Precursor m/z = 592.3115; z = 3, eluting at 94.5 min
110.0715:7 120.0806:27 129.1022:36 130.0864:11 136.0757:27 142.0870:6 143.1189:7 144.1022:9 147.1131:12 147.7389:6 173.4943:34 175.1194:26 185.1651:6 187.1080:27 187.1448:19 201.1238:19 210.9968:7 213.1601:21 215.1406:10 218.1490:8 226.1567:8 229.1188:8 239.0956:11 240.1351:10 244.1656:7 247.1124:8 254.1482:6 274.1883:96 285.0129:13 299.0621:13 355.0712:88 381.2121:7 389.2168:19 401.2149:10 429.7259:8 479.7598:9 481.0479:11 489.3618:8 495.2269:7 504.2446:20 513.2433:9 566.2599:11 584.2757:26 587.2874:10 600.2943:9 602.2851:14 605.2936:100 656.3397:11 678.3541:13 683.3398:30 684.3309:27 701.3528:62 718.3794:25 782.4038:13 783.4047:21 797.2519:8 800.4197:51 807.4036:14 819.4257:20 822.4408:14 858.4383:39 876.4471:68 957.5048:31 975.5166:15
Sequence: ENK(cm)TAVVVGTITDDVR
Confidence: 0.70
Other contenders: anything else - 0.30
Precursor neutral mass: 1773.913 Da
Annotation: 175.12 = y1 +R, 274.19 = y2 +V, 389.22 = y3 +D, 504.24 = y4 +D, 605.29 = y5 +T, 718.38 = y6 +I, 819.43 = y7 +T, 876.45 = y8 +G, 975.52 = y9 +V, 602.29 = b5, 701.35 = b6 +V, 800.42 = b7 +V, 587.29 = y5-H2O, 401.21 = y7-H2O(2+), 858.44 = y8-H2O, 429.73 = y8-H2O(2+), 957.50 = y9-H2O, 584.28 = b5-H2O, 683.34 = b6-H2O, 684.33 = b6-NH3, 782.40 = b7-H2O, 187.14 = int. TI-CO, 215.14 = int. TI

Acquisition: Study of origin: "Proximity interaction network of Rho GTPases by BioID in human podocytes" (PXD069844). The sample was prepared from Homo sapiens. Sample conditions: material: immortalized podocytes, streptavidin pulldown; treatment: BioID bait Cdc42; genotype: wild type. Peptides were generated by digestion with trypsin. Instrument of acquisition: Orbitrap Fusion.